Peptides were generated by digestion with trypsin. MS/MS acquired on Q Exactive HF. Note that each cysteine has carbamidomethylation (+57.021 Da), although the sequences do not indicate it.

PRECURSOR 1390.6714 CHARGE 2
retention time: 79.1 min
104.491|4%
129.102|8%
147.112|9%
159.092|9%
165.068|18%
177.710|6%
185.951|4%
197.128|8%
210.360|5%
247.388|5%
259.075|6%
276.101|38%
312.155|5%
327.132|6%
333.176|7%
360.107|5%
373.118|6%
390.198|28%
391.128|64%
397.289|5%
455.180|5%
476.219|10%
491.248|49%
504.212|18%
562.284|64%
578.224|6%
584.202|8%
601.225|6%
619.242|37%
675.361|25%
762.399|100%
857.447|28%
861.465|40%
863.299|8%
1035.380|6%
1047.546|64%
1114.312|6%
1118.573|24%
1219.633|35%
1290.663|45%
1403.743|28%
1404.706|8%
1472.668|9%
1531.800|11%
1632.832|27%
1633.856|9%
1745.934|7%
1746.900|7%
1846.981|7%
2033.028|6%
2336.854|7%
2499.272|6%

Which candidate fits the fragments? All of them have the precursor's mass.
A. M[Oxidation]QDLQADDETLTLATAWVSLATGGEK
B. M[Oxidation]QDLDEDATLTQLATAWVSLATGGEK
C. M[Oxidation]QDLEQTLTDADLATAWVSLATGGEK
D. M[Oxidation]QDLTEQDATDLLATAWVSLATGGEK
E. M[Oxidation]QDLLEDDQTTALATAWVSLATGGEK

Which one? B, M[Oxidation]QDLDEDATLTQLATAWVSLATGGEK. The counts of b and y ions that match are 16 for A, 24 for B, 16 for C, 16 for D and 16 for E.

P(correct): 99%
Interpreted peaks: 147.112 = y1+, 333.176 = y3+, 390.198 = y4+, 491.248 = y5+, 562.284 = y6+, 675.361 = y7+, 762.399 = y8+, 861.465 = y9+, 1047.546 = y10+, 1118.573 = y11+, 1219.633 = y12+, 1290.663 = y13+, 1403.743 = y14+, 1531.800 = y15+, 1632.832 = y16+, 1745.934 = y17+, 1846.981 = y18+, 2033.028 = y20+, 276.101 = b2+, 391.128 = b3+, 504.212 = b4+, 619.242 = b5+, 863.299 = b7+, 1035.380 = b9+, 129.102 = y1-H2O+, 259.075 = b2-NH3+, 373.118 = b3-H2O+, 601.225 = b5-H2O+, 1472.668 = b13-H2O+, 476.219 = a4+, 159.092 = W immonium